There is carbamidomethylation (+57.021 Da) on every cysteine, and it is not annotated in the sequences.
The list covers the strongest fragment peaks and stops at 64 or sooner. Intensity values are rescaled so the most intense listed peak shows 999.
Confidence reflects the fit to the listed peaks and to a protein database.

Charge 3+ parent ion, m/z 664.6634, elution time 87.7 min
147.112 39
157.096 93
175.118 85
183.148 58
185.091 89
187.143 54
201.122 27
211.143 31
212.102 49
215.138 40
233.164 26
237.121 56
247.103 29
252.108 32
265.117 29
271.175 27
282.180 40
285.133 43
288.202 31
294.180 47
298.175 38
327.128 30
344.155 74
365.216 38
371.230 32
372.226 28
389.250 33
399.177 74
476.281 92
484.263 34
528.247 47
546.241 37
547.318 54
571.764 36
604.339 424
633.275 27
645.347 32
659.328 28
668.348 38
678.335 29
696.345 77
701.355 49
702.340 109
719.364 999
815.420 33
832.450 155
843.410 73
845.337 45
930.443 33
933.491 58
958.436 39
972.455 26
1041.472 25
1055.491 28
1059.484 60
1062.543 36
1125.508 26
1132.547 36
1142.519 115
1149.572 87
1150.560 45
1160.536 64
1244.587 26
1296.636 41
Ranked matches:
- SPIFNHFSETIN(deam)GASTLR	0.99
Molecular formula: C88H134N24O29; Calculated mass: 1990.9749 Da; Matched intensity: 79%; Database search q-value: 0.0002; Source protein: ABC-type glutathione-S-conjugate transporter (MEDL_18528, A0A8S3RAR4); Position in protein: 1078-1095; Taxon: Mytilus edulis; Measured neutral mass: 1990.968 Da
Peak annotations:
157.096	a2
175.118	y1
183.148	PI-CO internal
185.091	b2
187.143	TI-CO internal
211.143	PI internal
215.138	TI internal
252.108	NH internal
271.175	y2-NH3
285.133	HF internal
288.202	y2
298.175	b3
372.226	y3-NH3
389.250	y3
399.177	FNH internal
476.281	y4
546.241	FNHF internal
547.318	y5
571.764	b10-H2O++
604.339	y6
668.348	a6
678.335	b6-H2O
696.345	b6
701.355	y7-H2O
702.340	y7-NH3
719.364	y7
815.420	y8-NH3
832.450	y8
843.410	b7
930.443	b8
933.491	y9
1041.472	b9-H2O
1059.484	b9
1062.543	y10
1132.547	y11-NH3
1142.519	b10-H2O
1149.572	y11
1160.536	b10
1296.636	y12

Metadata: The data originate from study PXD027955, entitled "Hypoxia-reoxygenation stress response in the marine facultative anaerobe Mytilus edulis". The sample was prepared from Mytilus edulis. The sample: material: digestive gland mitochondria; extract: phosphoprotein enrichment; treatment: hypoxia-reoxygenation (10 min anoxia, 15 min reoxygenation). Digested with trypsin. Spectra from Q Exactive.